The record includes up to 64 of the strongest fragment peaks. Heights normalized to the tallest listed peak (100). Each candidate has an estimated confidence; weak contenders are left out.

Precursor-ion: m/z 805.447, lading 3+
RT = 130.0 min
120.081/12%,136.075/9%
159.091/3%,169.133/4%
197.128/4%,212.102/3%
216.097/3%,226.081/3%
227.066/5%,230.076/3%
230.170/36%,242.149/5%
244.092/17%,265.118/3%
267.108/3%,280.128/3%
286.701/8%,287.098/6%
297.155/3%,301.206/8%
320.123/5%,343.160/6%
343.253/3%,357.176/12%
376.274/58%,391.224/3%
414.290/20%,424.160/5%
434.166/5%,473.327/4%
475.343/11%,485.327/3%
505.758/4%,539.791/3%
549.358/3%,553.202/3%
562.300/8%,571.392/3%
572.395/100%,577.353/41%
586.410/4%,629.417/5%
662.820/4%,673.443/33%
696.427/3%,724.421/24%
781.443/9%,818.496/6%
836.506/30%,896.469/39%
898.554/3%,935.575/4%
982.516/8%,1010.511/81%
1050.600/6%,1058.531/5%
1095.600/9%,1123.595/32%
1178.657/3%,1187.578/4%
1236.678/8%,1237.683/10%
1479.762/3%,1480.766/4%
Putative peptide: [+229.1629]-ALYFGDNIIQDVYTPVK[+229.1629]
P(correct): 99%
Elemental formula: C108[13C]8H178N22[15N]2O31
Theoretical neutral mass: 2413.3299 Da
Bond coverage: 16 of 16
Protein: 5'-nucleotidase domain-containing protein 1 (Nt5a, Q961B3)
Location: 420-436
Precursor neutral mass: 2413.319 Da
Order not fixed by the main ion series: none
Ions assigned:
376.274,y1
475.343,y2
572.395,y3
286.701,y3²⁺
673.443,y4
836.506,y5
935.575,y6
1050.600,y7
1178.657,y8
301.206,b1
414.290,b2
577.353,b3
724.421,b4
781.443,b5
896.469,b6
1010.511,b7
1123.595,b8
1236.678,b9
1479.762,b11
818.496,y5-H2O
549.358,a3
696.427,a4
982.516,a7
1095.600,a8
169.133,PV-CO internal
197.128,PV internal
216.097,QD-CO internal
230.076,DN internal
242.149,IQ internal
244.092,QD internal
265.118,YT internal
287.098,GDN internal
320.123,FGD internal
343.160,DNI internal
357.176,IQD internal
434.166,FGDN internal
120.081,immonium F
136.075,immonium Y
230.170,cleaved tag
1237.683,b9 isotope
1480.766,b11 isotope

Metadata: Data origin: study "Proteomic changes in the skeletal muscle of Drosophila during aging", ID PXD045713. The biological source of the sample is Drosophila melanogaster. Sample conditions: run type: fraction series; strain: w1118; material: thorax (skeletal muscle), male; mixed conditions: age 1 week and 8 weeks; fraction: 3. The proteins had been digested by trypsin. Acquired on Orbitrap Fusion with HCD.